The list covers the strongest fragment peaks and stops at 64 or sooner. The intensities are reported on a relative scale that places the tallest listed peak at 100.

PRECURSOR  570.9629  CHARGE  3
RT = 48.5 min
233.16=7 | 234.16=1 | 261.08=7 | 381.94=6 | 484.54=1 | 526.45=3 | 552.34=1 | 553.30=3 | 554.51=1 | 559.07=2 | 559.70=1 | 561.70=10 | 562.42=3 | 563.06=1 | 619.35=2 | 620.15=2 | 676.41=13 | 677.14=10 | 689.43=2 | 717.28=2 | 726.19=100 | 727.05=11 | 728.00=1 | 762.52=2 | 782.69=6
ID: FLVNDASSDPGKFVSK (confident)
Mods: none
Formula: C77H119N19O25
Theoretical neutral mass: 1709.8625 Da
Share of listed intensity explained: 75%
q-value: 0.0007
Fragment annotation: y7 762.52 | y7(2+) 381.94 | y10(2+) 526.45 | y11(2+) 561.70 | y13(2+) 676.41 | y14(2+) 726.19 | b2 261.08 | a2 233.16

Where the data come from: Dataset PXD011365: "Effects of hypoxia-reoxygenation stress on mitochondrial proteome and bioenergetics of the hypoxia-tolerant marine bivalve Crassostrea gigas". Species sampled: Magallana gigas. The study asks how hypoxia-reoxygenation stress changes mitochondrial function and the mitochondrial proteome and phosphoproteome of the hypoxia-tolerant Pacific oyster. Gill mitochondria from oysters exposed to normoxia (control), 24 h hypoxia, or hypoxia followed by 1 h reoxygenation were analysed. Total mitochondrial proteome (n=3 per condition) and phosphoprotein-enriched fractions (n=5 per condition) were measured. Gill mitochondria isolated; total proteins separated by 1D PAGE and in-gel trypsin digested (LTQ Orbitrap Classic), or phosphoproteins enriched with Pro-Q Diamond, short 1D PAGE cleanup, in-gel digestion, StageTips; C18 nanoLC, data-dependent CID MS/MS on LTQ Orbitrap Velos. Experimental condition: material: gill mitochondria. Digestion of the proteins employed trypsin. Precursors were fragmented using CID. The fragment scans are low resolution (about ±0.5 m/z).